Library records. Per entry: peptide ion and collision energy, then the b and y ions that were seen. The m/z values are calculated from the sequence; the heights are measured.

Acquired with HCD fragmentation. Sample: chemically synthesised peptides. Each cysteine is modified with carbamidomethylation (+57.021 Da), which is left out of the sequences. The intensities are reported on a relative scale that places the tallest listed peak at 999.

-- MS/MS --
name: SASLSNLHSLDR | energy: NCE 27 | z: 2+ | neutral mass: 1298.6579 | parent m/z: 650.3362
#M/Z,I(rel),label
159.076,202,b2
175.119,258,y1
246.108,357,b3
290.146,90,y2
359.193,70,b4
370.706,15,y6(2+)
403.230,89,y3
427.728,55,y7(2+)
446.225,50,b5
471.244,279,y8(2+)
490.262,481,y4
527.786,328,y9(2+)
560.267,49,b6
563.280,44,b11(2+)
571.302,999,y10(2+)
606.820,147,y11(2+)
627.321,760,y5
673.352,125,b7
740.405,228,y6
810.410,157,b8
854.448,301,y7
897.442,36,b9
941.480,644,y8
1010.527,18,b10
1054.564,106,y9
1125.553,84,b11
1141.596,139,y10

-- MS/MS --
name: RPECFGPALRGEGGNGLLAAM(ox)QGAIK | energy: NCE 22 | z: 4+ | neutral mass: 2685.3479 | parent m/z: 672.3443
#M/Z,I(rel),label
147.113,147,y1
254.161,5,b2
260.197,69,y2
331.234,27,y3
332.178,28,y6(2+)
367.697,102,y7(2+)
374.166,18,b6(2+)
388.255,58,y4
403.215,228,y8(2+)
458.211,10,b8(2+)
459.758,368,y9(2+)
514.753,10,b9(2+)
516.314,84,y5
533.588,54,b15(3+)
552.595,372,b16(3+)
590.290,163,b17(3+)
592.803,12,b10(2+)
621.314,7,b11(2+)
627.984,195,b18(3+)
647.351,17,y20(3+)
651.664,134,b19(3+)
663.349,243,y6
675.343,41,b20(3+)
685.835,24,b12(2+)
690.303,12,b5
714.346,14,b13(2+)
724.354,17,b21(3+)
734.387,443,y7
742.857,29,b14(2+)
747.324,19,b6
786.048,88,b23(3+)
799.878,46,b15(2+)
805.424,635,y8
809.727,42,b24(3+)
828.389,932,b16(2+)
884.931,999,b17(2+)
918.508,307,y9
941.473,218,b18(2+)
976.992,71,b19(2+)
1012.510,31,b20(2+)
1086.028,12,b21(2+)
1214.086,22,b24(2+)

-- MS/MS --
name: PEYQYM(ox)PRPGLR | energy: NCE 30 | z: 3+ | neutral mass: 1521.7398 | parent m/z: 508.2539
#M/Z,I(rel),label
175.119,82,y1
227.103,403,b2
348.219,44,y6(2+)
390.166,47,b3
421.737,28,y7(2+)
442.277,73,y4
503.269,159,y8(2+)
518.225,30,b4
567.298,172,y9(2+)
648.830,999,y10(2+)
713.351,664,y11(2+)
842.466,9,y7

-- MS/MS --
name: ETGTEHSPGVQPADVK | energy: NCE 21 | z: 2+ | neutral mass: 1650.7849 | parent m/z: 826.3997
#M/Z,I(rel),label
147.113,107,y1
246.181,999,y2
361.208,63,y3
518.209,65,b5
529.298,562,y5
567.799,100,y11(2+)
632.320,35,y12(2+)
655.268,279,b6
657.357,159,y6
682.844,62,y13(2+)
703.813,111,b14(2+)
711.355,222,y14(2+)
742.300,588,b7
753.347,261,b15(2+)
761.878,273,y15(2+)
813.446,37,y8
910.499,699,y9
995.443,141,b10
997.531,338,y10
1123.501,373,b11
1134.590,189,y11
1291.591,47,b13
1406.618,611,b14
1505.687,96,b15